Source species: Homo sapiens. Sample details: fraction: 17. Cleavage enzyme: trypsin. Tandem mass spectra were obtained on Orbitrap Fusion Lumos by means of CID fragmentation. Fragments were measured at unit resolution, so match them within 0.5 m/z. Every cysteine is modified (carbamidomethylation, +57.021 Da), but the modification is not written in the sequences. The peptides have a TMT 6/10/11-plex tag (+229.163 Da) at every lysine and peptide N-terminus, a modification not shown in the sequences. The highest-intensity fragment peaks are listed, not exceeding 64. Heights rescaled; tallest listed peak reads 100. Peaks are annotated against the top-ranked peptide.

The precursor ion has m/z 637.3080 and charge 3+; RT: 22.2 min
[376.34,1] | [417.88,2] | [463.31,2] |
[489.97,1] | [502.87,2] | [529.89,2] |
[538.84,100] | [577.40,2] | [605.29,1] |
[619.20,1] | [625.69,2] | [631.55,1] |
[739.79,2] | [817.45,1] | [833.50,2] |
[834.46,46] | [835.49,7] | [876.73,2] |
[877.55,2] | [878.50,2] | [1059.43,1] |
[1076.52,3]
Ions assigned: y1 +K 376.34; y2 +S 463.31; y3 +N 577.40; y5 +PC 834.46; b7 1076.52; b7^2 538.84; b7-H2O^2 529.89; y5 iso1 835.49
Best match: RCPTCGDPCNSK 90%
PTMs: only the fixed ones; Formula: C70[13C]8H130N22[15N]2O25S3; Calculated mass: 1908.9010 Da; Error: +0.6 ppm; Share of listed intensity explained: 87%; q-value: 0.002; Protein match: Integrin beta-6 (ITGB6, P18564); Order not fixed by the main ion series: R1-D7, P8-C9